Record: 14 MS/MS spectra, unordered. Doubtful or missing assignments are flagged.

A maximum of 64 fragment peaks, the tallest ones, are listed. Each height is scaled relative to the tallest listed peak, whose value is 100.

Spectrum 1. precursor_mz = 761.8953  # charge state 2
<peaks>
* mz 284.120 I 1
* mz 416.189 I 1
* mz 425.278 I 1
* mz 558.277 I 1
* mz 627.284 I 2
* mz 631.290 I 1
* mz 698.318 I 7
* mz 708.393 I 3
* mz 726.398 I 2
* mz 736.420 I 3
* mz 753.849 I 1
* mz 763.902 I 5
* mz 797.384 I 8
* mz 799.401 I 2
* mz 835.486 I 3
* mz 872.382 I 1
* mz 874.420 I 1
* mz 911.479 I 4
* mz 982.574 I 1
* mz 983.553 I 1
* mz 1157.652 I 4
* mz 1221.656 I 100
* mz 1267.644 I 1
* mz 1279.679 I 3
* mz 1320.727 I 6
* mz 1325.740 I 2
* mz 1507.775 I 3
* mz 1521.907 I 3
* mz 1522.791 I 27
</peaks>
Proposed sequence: DSVPK[+86.0368]LVADFM[+15.9949]AK (tentative)
Assigned peaks: [(284.12, "b3-H2O"), (425.28, "internal-PK[+86.0368]L"), (627.28, "y5"), (698.32, "y6"), (708.39, "b6-H2O"), (726.40, "b6"), (797.38, "y7"), (1157.65, "y10-CH4SO"), (1221.66, "y10"), (1320.73, "y11"), (1522.79, "precursor")]

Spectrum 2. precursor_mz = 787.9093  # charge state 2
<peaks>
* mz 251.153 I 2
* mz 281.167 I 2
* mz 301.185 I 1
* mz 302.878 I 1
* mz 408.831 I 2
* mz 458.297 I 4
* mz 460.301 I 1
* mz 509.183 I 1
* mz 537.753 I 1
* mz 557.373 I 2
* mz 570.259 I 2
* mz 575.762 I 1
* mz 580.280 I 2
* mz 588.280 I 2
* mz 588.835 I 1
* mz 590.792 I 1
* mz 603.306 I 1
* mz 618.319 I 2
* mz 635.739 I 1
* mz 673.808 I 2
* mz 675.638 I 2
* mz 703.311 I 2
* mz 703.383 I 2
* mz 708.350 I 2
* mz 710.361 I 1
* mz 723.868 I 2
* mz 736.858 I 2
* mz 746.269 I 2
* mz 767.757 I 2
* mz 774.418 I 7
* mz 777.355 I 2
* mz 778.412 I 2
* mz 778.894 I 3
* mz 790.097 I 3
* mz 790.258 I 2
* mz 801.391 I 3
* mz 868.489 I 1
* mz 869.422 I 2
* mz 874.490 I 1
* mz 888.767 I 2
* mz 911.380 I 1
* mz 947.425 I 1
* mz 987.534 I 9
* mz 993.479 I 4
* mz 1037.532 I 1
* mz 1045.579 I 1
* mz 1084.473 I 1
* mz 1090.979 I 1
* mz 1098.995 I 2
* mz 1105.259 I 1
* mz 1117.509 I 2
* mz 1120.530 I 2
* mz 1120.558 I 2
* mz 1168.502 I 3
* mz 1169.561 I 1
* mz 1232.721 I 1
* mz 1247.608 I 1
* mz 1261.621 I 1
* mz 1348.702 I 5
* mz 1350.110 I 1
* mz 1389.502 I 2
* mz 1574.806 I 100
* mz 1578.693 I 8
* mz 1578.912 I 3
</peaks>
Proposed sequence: LGGTC[+57.0215]VNVGC[+57.0215]VPKK[+86.0368] (speculative) or LGGTC[+57.0215]VNVGC[+57.0215]VPK[+86.0368]K (speculative)
Assigned peaks (best match): [(458.30, "y3"), (588.28, "b6"), (774.42, "y6"), (778.89, "precursor-H2O++"), (801.39, "b8"), (987.53, "y8"), (1117.51, "b11"), (1574.81, "precursor")]

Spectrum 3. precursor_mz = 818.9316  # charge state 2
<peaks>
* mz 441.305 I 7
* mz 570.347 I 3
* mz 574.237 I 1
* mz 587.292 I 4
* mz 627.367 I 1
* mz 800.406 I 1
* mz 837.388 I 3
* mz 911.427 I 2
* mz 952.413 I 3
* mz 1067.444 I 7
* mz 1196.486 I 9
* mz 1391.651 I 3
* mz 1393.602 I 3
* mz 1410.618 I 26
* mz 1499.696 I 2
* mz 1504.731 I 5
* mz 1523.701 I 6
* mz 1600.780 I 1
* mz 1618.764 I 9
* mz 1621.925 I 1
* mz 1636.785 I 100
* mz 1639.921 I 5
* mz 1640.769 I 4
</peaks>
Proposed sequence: LIGK[+86.0368]EVC[+57.0215]FTIENK (speculative)
Assigned peaks: [(587.29, "y5-NH3"), (627.37, "b5"), (911.43, "y7")]

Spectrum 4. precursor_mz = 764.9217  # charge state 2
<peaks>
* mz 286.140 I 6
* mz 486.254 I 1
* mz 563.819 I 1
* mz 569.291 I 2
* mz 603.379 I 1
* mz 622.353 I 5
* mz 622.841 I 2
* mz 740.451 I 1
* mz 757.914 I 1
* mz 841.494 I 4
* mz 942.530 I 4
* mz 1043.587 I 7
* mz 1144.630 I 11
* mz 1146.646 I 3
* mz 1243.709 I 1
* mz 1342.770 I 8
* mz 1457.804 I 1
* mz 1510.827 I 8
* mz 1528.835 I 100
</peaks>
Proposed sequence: ADVVTTTTHK[+86.0368]TLR (good)
Chemical formula: C65H113N19O23
Matched intensity: 92%
Bonds covered: 9 of 12
Protein's organism: Mus musculus
Assigned peaks: [(286.14, "b3"), (486.25, "b5"), (563.82, "y9-H2O++"), (569.29, "b6-H2O"), (603.38, "y4"), (622.35, "y10++"), (740.45, "y5"), (841.49, "y6"), (942.53, "y7"), (1043.59, "y8"), (1144.63, "y9"), (1243.71, "y10"), (1342.77, "y11"), (1457.80, "y12"), (1528.84, "precursor")]

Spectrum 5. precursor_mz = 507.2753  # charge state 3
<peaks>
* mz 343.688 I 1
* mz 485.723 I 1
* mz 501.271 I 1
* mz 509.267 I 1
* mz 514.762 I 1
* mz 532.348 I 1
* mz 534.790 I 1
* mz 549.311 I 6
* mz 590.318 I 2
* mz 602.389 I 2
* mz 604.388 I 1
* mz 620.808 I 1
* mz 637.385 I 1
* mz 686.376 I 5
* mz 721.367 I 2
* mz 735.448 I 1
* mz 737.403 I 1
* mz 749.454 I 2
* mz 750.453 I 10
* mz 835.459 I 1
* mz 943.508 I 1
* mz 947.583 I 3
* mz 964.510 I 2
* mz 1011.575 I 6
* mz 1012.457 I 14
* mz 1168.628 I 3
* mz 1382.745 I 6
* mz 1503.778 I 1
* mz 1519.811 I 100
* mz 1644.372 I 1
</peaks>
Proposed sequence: HK[+86.0368]TGPNLHGLFGR (speculative)
Assigned peaks: [(343.69, "y6++"), (501.27, "precursor-H2O+++"), (514.76, "b9++"), (549.31, "y5"), (686.38, "y6"), (721.37, "b6"), (1168.63, "y11"), (1382.75, "y12"), (1519.81, "precursor")]

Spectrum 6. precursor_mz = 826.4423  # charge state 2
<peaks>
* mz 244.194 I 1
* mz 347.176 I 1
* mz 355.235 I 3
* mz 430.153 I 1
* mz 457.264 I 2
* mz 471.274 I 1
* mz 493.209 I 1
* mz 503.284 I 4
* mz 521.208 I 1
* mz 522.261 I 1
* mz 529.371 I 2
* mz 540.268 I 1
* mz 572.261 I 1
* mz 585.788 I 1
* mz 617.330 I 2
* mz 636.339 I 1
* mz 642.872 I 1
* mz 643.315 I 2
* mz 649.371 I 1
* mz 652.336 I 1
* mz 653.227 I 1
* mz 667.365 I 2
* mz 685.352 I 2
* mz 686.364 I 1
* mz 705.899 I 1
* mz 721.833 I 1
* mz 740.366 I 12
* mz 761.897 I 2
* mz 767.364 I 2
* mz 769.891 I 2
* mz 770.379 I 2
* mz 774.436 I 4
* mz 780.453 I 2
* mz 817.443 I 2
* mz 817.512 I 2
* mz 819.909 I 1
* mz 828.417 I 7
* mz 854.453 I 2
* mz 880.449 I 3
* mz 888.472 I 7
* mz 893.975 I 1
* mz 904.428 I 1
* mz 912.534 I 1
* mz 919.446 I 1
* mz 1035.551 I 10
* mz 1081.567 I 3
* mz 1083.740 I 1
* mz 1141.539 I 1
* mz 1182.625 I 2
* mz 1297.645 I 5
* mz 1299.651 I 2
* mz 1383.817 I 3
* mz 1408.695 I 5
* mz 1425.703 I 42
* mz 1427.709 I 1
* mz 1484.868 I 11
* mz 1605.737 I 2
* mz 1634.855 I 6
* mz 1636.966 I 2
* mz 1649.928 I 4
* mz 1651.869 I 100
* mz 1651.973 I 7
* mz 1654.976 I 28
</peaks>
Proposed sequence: LLQDFFNGK[+86.0368]ELNK (good)
Chemical formula: C76H118N18O23
Matched intensity: 56%
Bonds covered: 8 of 12
Assigned peaks: [(355.24, "b3"), (457.26, "internal-K[+86.0368]EL"), (503.28, "y4"), (617.33, "b5"), (769.89, "y12++"), (774.44, "y6"), (817.44, "precursor-H2O++"), (888.47, "y7"), (1035.55, "y8"), (1182.63, "y9"), (1297.65, "y10"), (1425.70, "y11"), (1651.87, "precursor")]

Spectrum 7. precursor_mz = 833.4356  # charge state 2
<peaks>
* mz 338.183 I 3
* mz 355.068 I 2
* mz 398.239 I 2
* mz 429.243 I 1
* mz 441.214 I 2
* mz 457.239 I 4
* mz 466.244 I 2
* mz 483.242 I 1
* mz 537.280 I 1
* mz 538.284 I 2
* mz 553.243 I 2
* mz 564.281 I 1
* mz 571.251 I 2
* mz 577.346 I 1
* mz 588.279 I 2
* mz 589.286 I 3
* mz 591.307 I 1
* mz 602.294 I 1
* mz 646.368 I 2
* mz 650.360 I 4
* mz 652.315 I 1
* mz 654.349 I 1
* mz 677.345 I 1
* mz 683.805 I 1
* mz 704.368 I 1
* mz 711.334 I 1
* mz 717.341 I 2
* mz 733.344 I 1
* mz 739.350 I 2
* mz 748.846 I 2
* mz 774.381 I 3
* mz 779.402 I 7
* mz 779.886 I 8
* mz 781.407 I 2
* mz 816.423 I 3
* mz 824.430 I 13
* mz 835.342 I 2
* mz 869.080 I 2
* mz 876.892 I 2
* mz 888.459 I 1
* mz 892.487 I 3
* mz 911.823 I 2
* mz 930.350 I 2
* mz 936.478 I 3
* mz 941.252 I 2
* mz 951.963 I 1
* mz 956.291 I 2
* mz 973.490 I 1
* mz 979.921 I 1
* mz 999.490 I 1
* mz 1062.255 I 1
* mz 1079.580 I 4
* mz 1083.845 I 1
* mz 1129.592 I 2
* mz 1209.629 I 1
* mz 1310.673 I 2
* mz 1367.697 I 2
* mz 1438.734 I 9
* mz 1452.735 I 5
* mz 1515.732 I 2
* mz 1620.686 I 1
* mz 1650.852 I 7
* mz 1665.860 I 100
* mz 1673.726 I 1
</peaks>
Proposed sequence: QVAGTMK[+58.0055]LELAQYR (fair)
Assigned peaks: [(338.18, "y2"), (429.24, "a5"), (457.24, "b5"), (466.24, "y3"), (537.28, "y4"), (571.25, "b6-NH3"), (588.28, "b6"), (650.36, "y5"), (774.38, "b7"), (779.40, "y6"), (824.43, "precursor-H2O++"), (892.49, "y7"), (999.49, "b9-NH3"), (1129.59, "b10"), (1209.63, "y9"), (1310.67, "y10"), (1367.70, "y11"), (1438.73, "y12"), (1665.86, "precursor")]

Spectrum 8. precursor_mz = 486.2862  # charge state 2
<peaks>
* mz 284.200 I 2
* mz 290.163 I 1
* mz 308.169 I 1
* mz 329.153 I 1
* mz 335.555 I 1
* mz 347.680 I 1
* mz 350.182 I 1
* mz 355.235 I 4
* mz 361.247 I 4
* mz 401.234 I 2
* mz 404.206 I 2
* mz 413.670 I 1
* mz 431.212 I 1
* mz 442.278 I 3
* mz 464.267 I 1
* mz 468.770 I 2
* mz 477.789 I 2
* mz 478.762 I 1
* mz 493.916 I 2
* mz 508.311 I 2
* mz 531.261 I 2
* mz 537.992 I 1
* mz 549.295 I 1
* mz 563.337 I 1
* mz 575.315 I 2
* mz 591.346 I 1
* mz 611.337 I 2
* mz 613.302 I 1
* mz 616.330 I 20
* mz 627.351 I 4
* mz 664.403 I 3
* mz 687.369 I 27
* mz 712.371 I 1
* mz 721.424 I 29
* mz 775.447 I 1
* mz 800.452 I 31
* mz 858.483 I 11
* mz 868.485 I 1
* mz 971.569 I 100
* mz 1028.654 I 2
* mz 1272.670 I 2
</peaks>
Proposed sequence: IHGVGFK[+86.0368]K (fair) or IHGVGFKK[+86.0368] (speculative)
Protein's organism: Mus musculus
Assigned peaks (best match): [(290.16, "b3-H2O"), (308.17, "b3"), (361.25, "y2"), (464.27, "b5"), (508.31, "y3"), (611.34, "b6"), (664.40, "y5"), (721.42, "y6"), (858.48, "y7"), (971.57, "precursor")]

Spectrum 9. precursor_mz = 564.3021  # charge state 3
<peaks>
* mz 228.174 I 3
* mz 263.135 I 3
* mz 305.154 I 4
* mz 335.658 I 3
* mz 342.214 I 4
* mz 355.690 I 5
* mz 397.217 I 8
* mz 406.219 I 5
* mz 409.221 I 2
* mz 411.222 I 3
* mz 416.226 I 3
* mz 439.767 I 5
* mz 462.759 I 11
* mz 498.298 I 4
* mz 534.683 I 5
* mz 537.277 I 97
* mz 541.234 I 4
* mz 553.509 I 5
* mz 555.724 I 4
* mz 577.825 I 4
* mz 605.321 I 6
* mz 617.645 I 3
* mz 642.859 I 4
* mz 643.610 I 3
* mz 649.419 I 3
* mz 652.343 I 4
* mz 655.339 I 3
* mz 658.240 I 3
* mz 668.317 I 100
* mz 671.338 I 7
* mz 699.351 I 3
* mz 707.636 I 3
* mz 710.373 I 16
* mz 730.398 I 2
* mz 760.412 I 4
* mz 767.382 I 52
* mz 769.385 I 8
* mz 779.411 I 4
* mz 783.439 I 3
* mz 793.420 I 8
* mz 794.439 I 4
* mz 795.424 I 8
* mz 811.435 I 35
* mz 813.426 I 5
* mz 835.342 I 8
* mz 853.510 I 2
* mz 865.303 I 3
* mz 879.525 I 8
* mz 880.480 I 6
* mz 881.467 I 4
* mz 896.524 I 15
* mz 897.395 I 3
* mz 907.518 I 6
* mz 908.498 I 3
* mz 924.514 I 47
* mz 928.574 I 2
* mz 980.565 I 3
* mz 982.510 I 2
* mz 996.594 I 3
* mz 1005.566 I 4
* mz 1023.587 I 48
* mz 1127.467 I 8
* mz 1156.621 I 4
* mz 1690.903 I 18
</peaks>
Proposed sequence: KFGYK[+86.0368]TIVMGASFR (speculative)
Assigned peaks: [(397.22, "b6-H2O++"), (406.22, "b6++"), (409.22, "y3"), (462.76, "b7++"), (537.28, "y5"), (577.83, "b9++"), (668.32, "y6"), (671.34, "y11-NH3++"), (710.37, "b5"), (767.38, "y7"), (783.44, "a6"), (793.42, "b6-H2O"), (811.44, "b6"), (880.48, "y8"), (896.52, "a7"), (924.51, "b7"), (1005.57, "b8-H2O"), (1023.59, "b8"), (1690.90, "precursor")]

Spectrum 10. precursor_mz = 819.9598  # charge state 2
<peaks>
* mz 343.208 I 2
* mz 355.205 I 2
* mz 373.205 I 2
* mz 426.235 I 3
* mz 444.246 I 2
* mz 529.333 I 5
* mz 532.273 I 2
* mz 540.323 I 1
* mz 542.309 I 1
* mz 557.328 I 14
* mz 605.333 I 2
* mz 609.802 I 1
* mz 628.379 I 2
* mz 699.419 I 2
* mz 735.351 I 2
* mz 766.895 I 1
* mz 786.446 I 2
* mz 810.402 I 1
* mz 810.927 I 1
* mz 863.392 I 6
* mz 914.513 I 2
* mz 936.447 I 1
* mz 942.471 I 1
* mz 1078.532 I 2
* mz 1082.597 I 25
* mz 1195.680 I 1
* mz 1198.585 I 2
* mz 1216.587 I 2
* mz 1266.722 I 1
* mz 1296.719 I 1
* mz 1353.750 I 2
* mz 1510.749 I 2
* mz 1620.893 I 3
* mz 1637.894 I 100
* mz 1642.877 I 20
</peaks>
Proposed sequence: AK[+86.0368]SALPAQSAATLPAR (fair)
Assigned peaks: [(343.21, "y3"), (373.21, "b3"), (426.24, "b4-H2O"), (444.25, "b4"), (529.33, "a5"), (540.32, "y5-NH3"), (557.33, "b5"), (628.38, "y6"), (699.42, "y7"), (786.45, "y8"), (914.51, "y9"), (1082.60, "b11"), (1195.68, "y12"), (1266.72, "y13"), (1296.72, "b13"), (1353.75, "y14")]

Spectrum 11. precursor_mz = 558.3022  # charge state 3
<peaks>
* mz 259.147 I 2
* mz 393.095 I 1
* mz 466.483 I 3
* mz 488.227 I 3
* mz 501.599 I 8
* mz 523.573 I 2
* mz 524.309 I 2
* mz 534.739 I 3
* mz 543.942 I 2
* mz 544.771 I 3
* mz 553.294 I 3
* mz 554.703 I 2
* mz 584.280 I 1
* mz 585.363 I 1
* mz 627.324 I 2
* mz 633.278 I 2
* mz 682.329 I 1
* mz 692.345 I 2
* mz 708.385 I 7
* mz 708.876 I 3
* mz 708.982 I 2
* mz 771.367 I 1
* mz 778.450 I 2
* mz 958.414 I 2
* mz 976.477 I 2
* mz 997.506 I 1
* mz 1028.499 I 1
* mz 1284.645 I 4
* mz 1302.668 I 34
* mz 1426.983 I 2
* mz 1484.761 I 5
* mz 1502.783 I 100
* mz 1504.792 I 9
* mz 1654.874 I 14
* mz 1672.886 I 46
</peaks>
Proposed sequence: GISIK[+86.0368]LQEEERER (tentative)
Assigned peaks: [(488.23, "y7++"), (501.60, "y11+++"), (544.77, "y8++"), (585.36, "b5"), (708.39, "y10++"), (1284.65, "y9-H2O"), (1302.67, "y9"), (1484.76, "y11-H2O"), (1502.78, "y11"), (1672.89, "precursor")]

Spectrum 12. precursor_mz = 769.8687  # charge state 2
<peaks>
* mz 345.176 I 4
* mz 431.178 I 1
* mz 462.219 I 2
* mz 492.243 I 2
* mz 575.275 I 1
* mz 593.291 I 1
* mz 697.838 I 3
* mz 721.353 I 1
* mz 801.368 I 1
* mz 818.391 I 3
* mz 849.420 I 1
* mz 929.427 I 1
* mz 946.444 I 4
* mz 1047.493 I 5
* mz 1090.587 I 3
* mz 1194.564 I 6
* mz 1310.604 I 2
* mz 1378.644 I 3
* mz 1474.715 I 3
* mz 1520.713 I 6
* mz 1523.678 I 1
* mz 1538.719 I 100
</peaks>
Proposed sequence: SGK[+72.0211]FTQQDIDEAK (fair)
Assigned peaks: [(345.18, "b3"), (462.22, "y4"), (492.24, "b4"), (575.28, "b5-H2O"), (593.29, "b5"), (697.84, "y11++"), (721.35, "b6"), (801.37, "y7-NH3"), (818.39, "y7"), (929.43, "y8-NH3"), (946.44, "y8"), (1047.49, "y9"), (1194.56, "y10")]

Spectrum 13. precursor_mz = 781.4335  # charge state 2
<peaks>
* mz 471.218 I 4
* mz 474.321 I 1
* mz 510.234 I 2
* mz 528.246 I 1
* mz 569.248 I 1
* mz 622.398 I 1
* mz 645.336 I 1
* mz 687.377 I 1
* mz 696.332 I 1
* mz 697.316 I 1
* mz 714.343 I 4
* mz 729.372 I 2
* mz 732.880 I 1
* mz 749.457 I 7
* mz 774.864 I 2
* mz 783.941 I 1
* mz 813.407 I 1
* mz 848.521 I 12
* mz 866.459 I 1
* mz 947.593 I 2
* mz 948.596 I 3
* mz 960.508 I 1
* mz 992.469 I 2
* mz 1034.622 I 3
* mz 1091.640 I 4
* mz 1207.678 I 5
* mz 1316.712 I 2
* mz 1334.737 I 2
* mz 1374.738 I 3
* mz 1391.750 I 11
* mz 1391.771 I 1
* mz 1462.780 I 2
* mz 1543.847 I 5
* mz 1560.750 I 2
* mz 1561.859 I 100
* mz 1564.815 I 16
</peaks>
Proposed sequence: VAGQDGSVVQFK[+86.0368]IK (good)
Chemical formula: C70H116N18O22
Matched intensity: 78%
Bonds covered: 9 of 13
Assigned peaks: [(471.22, "b5"), (474.32, "y3"), (510.23, "b6-H2O"), (528.25, "b6"), (687.38, "y12-H2O++"), (696.33, "b8-H2O"), (697.32, "b8-NH3"), (714.34, "b8"), (749.46, "y5"), (813.41, "b9"), (848.52, "y6"), (947.59, "y7"), (1034.62, "y8"), (1091.64, "y9"), (1316.71, "y11-H2O"), (1334.74, "y11"), (1374.74, "y12-NH3"), (1391.75, "y12"), (1462.78, "y13"), (1561.86, "precursor")]

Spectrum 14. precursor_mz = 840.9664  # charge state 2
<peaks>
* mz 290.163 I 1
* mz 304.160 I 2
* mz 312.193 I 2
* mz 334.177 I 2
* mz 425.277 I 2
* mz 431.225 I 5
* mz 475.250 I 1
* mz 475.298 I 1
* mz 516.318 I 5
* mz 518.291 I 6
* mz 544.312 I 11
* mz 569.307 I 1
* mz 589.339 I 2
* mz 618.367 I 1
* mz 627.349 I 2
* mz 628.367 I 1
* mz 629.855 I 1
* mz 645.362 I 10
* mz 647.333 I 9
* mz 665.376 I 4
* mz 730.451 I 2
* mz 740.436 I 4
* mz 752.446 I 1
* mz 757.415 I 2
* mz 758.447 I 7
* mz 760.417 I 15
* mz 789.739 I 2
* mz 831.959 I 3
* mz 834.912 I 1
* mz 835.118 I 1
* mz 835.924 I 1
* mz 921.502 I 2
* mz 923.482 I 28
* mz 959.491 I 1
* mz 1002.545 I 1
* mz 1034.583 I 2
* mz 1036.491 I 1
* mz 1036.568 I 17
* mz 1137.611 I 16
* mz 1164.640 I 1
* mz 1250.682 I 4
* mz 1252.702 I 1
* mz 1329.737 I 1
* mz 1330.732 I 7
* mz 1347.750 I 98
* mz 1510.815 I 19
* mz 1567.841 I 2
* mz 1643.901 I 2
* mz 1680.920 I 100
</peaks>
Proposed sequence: IGYPITLYLEK[+86.0368]ER (good)
Chemical formula: C79H125N17O23
Matched intensity: 94%
Bonds covered: 11 of 12
Protein's organism: Mus musculus
Assigned peaks: [(304.16, "y2"), (312.19, "internal-PIT"), (334.18, "b3"), (425.28, "internal-PITL"), (431.23, "b4"), (475.25, "internal-YPIT"), (516.32, "a5"), (518.29, "y3"), (544.31, "b5"), (569.31, "y8++"), (627.35, "b6-H2O"), (645.36, "b6"), (647.33, "y4"), (665.38, "y10-H2O++"), (730.45, "a7"), (740.44, "b7-H2O"), (758.45, "b7"), (760.42, "y5"), (831.96, "precursor-H2O++"), (921.50, "b8"), (923.48, "y6"), (1034.58, "b9"), (1036.57, "y7"), (1137.61, "y8"), (1250.68, "y9"), (1329.74, "y10-H2O"), (1330.73, "y10-NH3"), (1347.75, "y10"), (1510.82, "y11"), (1567.84, "y12"), (1680.92, "precursor")]

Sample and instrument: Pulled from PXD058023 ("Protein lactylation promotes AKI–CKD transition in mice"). Species sampled: Mus musculus. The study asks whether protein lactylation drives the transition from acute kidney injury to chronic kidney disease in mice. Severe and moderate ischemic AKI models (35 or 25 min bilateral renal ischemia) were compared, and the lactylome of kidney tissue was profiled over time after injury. Cleavage enzyme: trypsin. Instrument of acquisition: timsTOF Pro. Processing: isotope clusters collapsed and converted to charge 1; other peaks left as measured.